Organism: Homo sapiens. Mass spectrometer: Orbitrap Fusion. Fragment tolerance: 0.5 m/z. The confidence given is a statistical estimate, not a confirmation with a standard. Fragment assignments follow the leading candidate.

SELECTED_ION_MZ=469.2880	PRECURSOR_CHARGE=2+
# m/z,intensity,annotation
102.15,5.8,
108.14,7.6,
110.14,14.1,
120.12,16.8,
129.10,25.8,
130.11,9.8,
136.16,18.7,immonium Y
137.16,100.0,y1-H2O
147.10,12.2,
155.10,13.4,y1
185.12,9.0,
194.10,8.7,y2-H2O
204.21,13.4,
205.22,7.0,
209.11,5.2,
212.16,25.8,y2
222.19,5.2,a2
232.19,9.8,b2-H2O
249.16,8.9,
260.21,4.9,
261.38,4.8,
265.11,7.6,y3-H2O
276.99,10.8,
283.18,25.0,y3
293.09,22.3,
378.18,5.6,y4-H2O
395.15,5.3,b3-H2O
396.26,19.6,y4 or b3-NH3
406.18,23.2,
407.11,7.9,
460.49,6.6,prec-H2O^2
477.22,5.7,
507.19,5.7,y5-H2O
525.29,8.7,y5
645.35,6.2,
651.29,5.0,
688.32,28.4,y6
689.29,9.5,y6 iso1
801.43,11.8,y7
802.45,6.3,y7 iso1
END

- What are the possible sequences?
  K(+8)IYELAGK(+8)
Match confidence: 0.99

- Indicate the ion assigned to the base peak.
  The peak at m/z 137.16 is the ion y1-H2O, which here means the last residue (K), charge 1+ after loss of water.

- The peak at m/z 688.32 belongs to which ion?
  It is y6 at m/z 688.32: the last 6 residues (YELAGK), charge 1+.